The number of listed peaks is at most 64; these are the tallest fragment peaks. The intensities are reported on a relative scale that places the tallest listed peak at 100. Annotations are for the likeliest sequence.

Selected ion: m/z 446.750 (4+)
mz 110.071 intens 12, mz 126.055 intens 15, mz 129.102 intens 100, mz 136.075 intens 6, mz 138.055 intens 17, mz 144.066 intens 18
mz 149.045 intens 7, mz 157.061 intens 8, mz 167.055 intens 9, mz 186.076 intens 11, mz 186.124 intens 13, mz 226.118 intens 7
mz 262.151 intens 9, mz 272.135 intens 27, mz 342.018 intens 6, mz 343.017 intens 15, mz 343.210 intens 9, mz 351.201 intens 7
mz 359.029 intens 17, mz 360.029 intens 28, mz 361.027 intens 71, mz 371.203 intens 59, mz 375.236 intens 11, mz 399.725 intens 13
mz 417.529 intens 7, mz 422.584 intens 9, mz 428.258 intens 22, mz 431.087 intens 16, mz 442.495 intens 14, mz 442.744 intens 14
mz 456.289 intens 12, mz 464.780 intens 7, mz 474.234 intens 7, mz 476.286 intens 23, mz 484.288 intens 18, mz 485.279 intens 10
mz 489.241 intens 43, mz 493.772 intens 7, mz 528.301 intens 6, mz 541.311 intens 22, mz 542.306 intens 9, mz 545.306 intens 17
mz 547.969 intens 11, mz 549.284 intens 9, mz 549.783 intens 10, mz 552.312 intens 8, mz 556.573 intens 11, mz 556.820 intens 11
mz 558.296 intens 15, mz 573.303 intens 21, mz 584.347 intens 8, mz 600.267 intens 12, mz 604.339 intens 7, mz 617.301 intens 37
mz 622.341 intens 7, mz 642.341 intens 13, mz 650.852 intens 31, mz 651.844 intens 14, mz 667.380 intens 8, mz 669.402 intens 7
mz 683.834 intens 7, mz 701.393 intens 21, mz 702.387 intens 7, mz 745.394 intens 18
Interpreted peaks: y4+ (489.241); y5+ +Q (617.301); y6+ +K (745.394); y8++ +LQ (493.772); y9++ +E (558.296); y10++ +K (622.341); y11++ +G (650.852); b2+ +RD (272.135); b3+ +V (371.203); b4+ +I (484.288); b5+ +G (541.311); b6+ +K (669.402); b7++ +E (399.725); b10++ +LQK (584.347); y9-H2O++ (549.284); y9-NH3++ (549.783); y11-NH3++ (642.341); b5-H2O++ (262.151); a3+ (343.210); parent-NH3++++ (442.495); parent-NH3++++ M+1 (442.744)
Sequence: RDVIGKELQKQGRQE
Assignment confidence: 0.99
Mods: none; Formula: C74H130N26O25; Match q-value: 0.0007; Protein match: Xaa-Pro aminopeptidase 1 (XPNPEP1, Q9NQW7); Protein's organism: Homo sapiens; Neutral mass: 1782.971 Da; Order taken from the database: R1-D2, L8-Q9, G12-E15

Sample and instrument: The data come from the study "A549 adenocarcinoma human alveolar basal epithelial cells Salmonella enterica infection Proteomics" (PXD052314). Species listed for the study: Escherichia coli and Homo sapiens. The study asks whether proteasome-derived peptides act as antimicrobial defense peptides and how proteasome composition changes during bacterial infection. A549 lung epithelial cells were infected with Salmonella enterica for 1 or 4 hours in triplicate and analysed by whole-cell shotgun proteomics, peptidomics of proteasome-derived peptides (MAPP) and proteasome pull-down proteomics. Sample details: strain: A549; material: cells. No digest: the peptides were measured without adding a protease. Fragmentation: HCD; instrument: Orbitrap Exploris 480.